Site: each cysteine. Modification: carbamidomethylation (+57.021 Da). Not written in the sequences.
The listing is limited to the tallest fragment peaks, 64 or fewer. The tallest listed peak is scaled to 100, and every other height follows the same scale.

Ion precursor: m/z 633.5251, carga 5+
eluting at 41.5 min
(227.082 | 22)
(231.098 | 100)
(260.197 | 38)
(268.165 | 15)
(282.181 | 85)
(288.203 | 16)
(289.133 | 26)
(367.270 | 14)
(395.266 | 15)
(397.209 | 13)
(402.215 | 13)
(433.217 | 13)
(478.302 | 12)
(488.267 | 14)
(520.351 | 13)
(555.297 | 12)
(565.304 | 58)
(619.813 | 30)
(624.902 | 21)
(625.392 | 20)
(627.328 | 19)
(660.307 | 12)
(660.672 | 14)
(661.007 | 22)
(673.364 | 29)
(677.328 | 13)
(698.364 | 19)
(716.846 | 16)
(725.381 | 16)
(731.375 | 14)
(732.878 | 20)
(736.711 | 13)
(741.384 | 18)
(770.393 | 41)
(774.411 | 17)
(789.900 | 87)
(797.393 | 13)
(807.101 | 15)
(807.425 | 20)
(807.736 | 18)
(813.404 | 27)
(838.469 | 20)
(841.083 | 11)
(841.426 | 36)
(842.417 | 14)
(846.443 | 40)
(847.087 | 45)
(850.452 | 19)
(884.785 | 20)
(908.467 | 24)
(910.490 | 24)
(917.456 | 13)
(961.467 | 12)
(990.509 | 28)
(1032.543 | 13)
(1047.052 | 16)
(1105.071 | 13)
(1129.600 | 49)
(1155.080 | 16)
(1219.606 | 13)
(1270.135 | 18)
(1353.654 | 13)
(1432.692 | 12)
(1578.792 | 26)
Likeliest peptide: TEPLALTETDICKLPKDEGTCRDFILK 0.99
Mods: only the fixed ones
Theoretical neutral mass: 3162.5941 Da
Bond coverage: 18 of 26
Protein: Collagen alpha-3(VI) chain (COL6A3, P12111)
Protein positions: 3101-3127
Protein's organism: Homo sapiens
Measured neutral mass: 3162.589 Da
Order taken from the database: T1-E2, P3-L4, G19-D23, F24-I25, L26-K27
Explained peaks:
(227.082 | 22) unknown
(231.098 | 100) b2
(260.197 | 38) y2
(268.165 | 15) unknown
(282.181 | 85) int. PLA
(288.203 | 16) unknown
(289.133 | 26) int. CK
(367.270 | 14) unknown
(395.266 | 15) int. PLAL
(397.209 | 13) unknown
(402.215 | 13) int. ICK
(433.217 | 13) unknown
(478.302 | 12) unknown
(488.267 | 14) unknown
(520.351 | 13) y4
(555.297 | 12) y9 2+
(565.304 | 58) unknown
(619.813 | 30) y10 2+
(624.902 | 21) unknown
(625.392 | 20) unknown
(627.328 | 19) unknown
(660.307 | 12) unknown
(660.672 | 14) y16 3+
(661.007 | 22) y16 3+ isotope
(673.364 | 29) unknown
(677.328 | 13) y11 2+
(698.364 | 19) y17 3+
(716.846 | 16) unknown
(725.381 | 16) unknown
(731.375 | 14) unknown
(732.878 | 20) unknown
(736.711 | 13) y18 3+
(741.384 | 18) y12 2+
(770.393 | 41) y19 3+
(774.411 | 17) unknown
(789.900 | 87) y13 2+
(797.393 | 13) unknown
(807.101 | 15) unknown
(807.425 | 20) unknown
(807.736 | 18) unknown
(813.404 | 27) y20 3+
(838.469 | 20) unknown
(841.083 | 11) unknown
(841.426 | 36) unknown
(842.417 | 14) unknown
(846.443 | 40) y14 2+
(847.087 | 45) y21 3+
(850.452 | 19) unknown
(884.785 | 20) y22 3+
(908.467 | 24) y23 3+
(910.490 | 24) y15 2+
(917.456 | 13) unknown
(961.467 | 12) unknown
(990.509 | 28) y16 2+
(1032.543 | 13) unknown
(1047.052 | 16) y17 2+
(1105.071 | 13) unknown
(1129.600 | 49) unknown
(1155.080 | 16) y19 2+
(1219.606 | 13) y20 2+
(1270.135 | 18) y21 2+
(1353.654 | 13) y11
(1432.692 | 12) unknown
(1578.792 | 26) y13

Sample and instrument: organism=Homo sapiens. The sample: strain: primary adipose-derived stem cells; medium: StemPro E8 serum- and albumin-free medium; time: 24 h preconditioning; method: nanoUPLC C18 reversed phase, Q Exactive Plus, positive mode, label-free. Ions fragmented via HCD.